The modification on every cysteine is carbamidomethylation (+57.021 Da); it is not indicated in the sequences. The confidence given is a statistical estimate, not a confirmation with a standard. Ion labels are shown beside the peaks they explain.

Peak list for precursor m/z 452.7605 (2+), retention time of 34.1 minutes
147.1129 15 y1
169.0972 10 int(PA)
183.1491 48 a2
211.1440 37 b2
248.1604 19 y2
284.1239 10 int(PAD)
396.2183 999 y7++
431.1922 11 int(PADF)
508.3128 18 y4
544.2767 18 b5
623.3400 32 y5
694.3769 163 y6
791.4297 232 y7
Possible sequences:
  LPADFITK [near certain]
Mods: none
Calculated monoisotopic mass: 903.5066 Da
Matched intensity: 100%
Bonds covered: 7 of 7
Precursor neutral mass: 903.506 Da
Stretches of unproven order: none

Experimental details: Fragmentation by HCD. No biological sample was used; the peptides were synthesised.